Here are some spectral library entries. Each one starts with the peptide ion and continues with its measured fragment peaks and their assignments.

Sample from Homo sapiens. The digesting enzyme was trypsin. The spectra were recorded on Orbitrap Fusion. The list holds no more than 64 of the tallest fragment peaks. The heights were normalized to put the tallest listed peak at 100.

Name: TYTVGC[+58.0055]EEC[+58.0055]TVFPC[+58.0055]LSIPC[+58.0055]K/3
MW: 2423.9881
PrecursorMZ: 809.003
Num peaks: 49
173.416 13
187.143 7
227.557 4
231.078 8 int. PC[+58.0055]-CO
237.123 20 a2
246.145 6
252.134 7
259.073 13 int. PC[+58.0055]
262.150 16
263.150 5
265.118 9 b2
308.127 10 y2
348.156 7 b3-H2O
366.169 7 b3
405.179 65 y3
441.180 10
447.227 6 b4-H2O
459.190 9 int. PC[+58.0055]LS
481.047 7
481.198 8
488.727 54 y8 2+
547.205 7
554.262 5
562.263 23 y9 2+
572.278 6 int. PC[+58.0055]LSI
597.273 6
606.281 6
645.443 10
718.377 10 y6
719.358 6
779.374 7
793.155 8
820.255 8
824.414 7
856.292 7
876.787 8
877.134 7
878.440 14
879.402 21 y7
920.157 7
941.348 6 b8
945.994 8
976.444 100 y8
1029.519 7
1123.514 34 y9
1167.408 9
1185.402 21 b10-H2O
1222.578 8 y10
1266.449 8
Assignment confidence: 0.99

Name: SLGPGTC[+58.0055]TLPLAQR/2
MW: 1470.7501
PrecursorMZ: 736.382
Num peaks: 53
127.086 5 int. GP-CO
129.102 4
136.075 8
155.081 5 int. GP
159.242 5
173.128 15 a2
173.408 8
173.421 81
173.453 7
175.118 8 y1
178.303 5
201.122 7 b2
202.357 4
212.102 7 int. GPG
245.998 5
292.128 7
303.145 8
303.181 7 y2
313.151 9 int. GPGT
320.169 7
334.423 5
374.212 9 y3
412.221 5 b5
478.232 8
514.228 8
522.737 13
567.321 7 y5-NH3
577.265 6
584.351 100 y5
598.806 13 y11-H2O 2+
600.866 13
601.363 14
607.813 55 y11 2+
609.800 6
618.802 6
627.319 19 y12-H2O 2+
631.273 6 int. PGTC[+58.0055]TL
636.324 59 y12 2+
670.285 9
697.433 22 y6
795.372 6
798.485 29 y7
799.475 6
820.396 5
937.108 5
959.495 50 y8
961.486 7
1060.536 14 y9
1117.562 24 y10
1162.522 11
1214.625 7 y11
1271.647 16 y12
1272.635 10
Assignment confidence: 0.99

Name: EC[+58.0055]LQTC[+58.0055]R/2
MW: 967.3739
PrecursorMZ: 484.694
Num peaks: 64
101.071 9 immonium Q
102.054 8 a1
110.071 10
120.080 6
129.102 9
130.086 6
131.117 4
134.027 6
136.075 25
147.112 8
175.118 19 y1
182.026 3
187.144 4
192.101 10
225.097 4
227.047 3
233.164 5
237.123 13
242.123 5
242.149 11 int. LQ
244.165 6
245.058 28
247.109 11
248.665 3
263.069 31 a2
265.117 7
265.605 4
273.053 14 b2-H2O
274.118 9 y4-H2O 2+
291.064 18 b2
303.143 5
312.153 3
330.660 6 y5-H2O 2+
331.152 9 y5-NH3 2+
336.133 23 y2
338.662 6
339.664 7 y5 2+
358.142 8
360.196 5
386.138 12 b3-H2O
403.163 4 int. C[+58.0055]LQ
404.713 29
437.181 100 y3
450.161 11
476.227 4
522.314 10
530.203 8
544.308 13
547.230 21 y4-H2O
548.214 50 y4-NH3
565.239 76 y4
589.265 12
590.270 14
595.848 6
606.264 4
617.842 10
643.283 10
677.298 5
678.321 59 y5
702.350 15
703.354 28
803.402 5
804.400 10
839.335 11 y6
Assignment confidence: 0.99

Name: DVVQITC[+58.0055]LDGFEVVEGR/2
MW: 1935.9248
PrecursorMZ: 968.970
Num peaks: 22
187.107 30 a2
215.101 35 b2
228.133 39 int. VQ
232.139 18 y2
314.169 26 b3
442.230 28 b4
460.257 19 y4
465.188 14
481.302 13
481.388 23
555.318 15 b5
688.357 19 y6
693.561 15
892.456 55 y8
942.489 20
1007.470 38 y9
1015.972 18
1120.545 28 y10
1281.583 51 y11
1382.620 100 y12
1495.690 31 y13
1496.724 34
Assignment confidence: 0.99